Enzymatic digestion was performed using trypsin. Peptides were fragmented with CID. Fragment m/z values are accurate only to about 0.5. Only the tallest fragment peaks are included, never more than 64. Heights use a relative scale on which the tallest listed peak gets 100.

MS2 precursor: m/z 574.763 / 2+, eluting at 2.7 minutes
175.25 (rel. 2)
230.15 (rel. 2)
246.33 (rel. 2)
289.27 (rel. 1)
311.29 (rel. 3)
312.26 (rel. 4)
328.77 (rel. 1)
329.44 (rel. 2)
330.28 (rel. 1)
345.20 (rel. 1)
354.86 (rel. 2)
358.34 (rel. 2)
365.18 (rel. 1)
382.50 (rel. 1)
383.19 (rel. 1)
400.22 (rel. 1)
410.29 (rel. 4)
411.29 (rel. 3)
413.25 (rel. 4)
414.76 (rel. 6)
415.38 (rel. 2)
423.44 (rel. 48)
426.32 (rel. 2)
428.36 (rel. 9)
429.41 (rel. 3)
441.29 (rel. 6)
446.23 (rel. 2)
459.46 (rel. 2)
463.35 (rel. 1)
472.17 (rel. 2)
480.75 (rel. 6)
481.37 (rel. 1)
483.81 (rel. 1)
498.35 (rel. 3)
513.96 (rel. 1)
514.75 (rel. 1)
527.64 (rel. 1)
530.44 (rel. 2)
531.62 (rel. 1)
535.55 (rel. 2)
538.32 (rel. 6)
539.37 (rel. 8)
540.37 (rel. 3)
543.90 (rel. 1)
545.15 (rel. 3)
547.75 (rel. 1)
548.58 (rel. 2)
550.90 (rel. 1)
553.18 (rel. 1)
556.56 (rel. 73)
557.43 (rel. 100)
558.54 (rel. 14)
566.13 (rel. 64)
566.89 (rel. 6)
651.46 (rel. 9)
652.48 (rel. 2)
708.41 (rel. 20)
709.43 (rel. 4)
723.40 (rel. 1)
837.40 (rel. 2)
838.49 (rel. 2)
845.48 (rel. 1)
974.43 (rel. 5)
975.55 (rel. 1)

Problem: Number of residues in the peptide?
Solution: Peptide length = 10 residues.

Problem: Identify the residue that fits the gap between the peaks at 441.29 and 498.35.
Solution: The gap amounts to 57.06; the matching residue is glycine (G) at residue mass 57.02.

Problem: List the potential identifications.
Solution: STDHGPQNHR (high, 99%)

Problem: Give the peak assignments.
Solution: 566.13 = parent-H2O++, 423.44 = y(7)++, 708.41 = y(6), 651.46 = y(5), 441.29 = b(4), 480.75 = y(8)++, 974.43 = b(9), 709.43 = y(6) 13C, 312.26 = y(2), 413.25 = a(4), 498.35 = b(5), 426.32 = y(3), 652.48 = y(5) 13C, 975.55 = b(9) 13C

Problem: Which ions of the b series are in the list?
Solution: b4, b5 and b9.

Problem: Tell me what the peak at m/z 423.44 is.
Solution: The peak at m/z 423.44 is y(7)++: the last 7 residues (HGPQNHR), charge 2+.